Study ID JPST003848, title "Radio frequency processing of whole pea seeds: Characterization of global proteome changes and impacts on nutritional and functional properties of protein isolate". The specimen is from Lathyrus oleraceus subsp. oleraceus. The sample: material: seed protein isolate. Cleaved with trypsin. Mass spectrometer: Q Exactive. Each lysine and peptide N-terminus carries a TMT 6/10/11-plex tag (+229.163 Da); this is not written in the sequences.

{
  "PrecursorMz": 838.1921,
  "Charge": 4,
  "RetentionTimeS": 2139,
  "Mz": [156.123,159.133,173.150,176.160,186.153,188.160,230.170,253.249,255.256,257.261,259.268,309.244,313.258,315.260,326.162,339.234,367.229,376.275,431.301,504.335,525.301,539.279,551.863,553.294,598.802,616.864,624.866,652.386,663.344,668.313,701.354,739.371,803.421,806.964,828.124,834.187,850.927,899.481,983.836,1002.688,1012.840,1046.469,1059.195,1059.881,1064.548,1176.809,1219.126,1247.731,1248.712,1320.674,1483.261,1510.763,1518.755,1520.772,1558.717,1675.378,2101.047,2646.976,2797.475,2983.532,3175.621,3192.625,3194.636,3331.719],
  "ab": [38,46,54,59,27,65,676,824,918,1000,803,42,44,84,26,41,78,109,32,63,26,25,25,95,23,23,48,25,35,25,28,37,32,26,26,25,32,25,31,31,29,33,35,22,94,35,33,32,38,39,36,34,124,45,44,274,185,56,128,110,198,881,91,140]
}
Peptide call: HGEWRPSYEKEEDEEEKQK (confidence 90%)
Mods: only the fixed ones; Formula: C136[13C]16H233N33[15N]4O47; Mass error: -0.1 ppm; Matched intensity: 22%; Measured neutral mass: 3348.739 Da
Fragment assignments:
ion	m/z
cleaved tag	230.170
a1	339.234
b1	367.229
y1	376.275
y3^2+	431.301
y2	504.335
a3	525.301
b3	553.294
y6^2+	624.866
b13^3+	701.354
b4	739.371
y6	1248.712
y18-18^2+	1483.261
prec^2+	1675.378
y16	2797.475
y18	2983.532